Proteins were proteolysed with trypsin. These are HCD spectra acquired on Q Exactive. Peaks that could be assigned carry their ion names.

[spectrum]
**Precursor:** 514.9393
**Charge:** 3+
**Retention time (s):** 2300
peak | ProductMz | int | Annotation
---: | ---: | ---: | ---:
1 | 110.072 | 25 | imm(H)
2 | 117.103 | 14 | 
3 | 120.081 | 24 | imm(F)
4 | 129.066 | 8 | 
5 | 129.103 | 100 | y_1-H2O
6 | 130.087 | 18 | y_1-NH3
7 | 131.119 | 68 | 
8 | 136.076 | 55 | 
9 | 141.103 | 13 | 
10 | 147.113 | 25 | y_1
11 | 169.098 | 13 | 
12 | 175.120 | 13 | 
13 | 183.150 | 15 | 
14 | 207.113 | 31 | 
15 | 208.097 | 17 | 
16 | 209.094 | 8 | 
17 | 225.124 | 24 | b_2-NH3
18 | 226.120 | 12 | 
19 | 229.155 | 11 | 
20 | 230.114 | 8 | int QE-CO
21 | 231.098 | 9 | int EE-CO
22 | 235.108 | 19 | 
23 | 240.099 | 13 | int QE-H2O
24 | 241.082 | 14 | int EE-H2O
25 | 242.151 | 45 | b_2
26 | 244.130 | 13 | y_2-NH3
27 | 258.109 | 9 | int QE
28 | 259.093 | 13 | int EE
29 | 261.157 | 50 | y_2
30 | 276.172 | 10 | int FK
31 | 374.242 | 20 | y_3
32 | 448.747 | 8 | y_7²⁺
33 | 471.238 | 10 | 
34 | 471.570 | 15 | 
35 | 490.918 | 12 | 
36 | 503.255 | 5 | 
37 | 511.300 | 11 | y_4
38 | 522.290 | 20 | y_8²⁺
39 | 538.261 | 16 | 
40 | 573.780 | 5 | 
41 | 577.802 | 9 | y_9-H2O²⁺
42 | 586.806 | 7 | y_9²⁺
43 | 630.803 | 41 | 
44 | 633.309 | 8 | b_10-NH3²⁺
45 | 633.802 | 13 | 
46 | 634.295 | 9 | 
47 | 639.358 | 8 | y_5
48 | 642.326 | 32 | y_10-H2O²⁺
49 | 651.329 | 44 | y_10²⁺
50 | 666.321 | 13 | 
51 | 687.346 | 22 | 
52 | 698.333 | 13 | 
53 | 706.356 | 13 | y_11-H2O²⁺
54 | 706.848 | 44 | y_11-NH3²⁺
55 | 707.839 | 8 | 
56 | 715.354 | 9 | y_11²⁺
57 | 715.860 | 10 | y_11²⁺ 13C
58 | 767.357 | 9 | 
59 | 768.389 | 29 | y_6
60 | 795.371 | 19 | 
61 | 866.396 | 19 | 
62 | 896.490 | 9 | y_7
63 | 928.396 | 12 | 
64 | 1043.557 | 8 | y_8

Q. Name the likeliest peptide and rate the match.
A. LQEEFKEQHLNK
Match confidence: very high, 99%

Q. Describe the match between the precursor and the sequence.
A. Compared with the calculated m/z (514.9352), the error amounts to +7.9 ppm.

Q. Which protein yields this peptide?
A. glutathione transferase (NEMVEDRAFT_v1g236609, A7RT47), residues 119 to 130.

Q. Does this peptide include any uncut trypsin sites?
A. 1 found, after K6.

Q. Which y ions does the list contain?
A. y1, y2, y3, y4, y5, y6, y7, y8, y9, y10 and y11.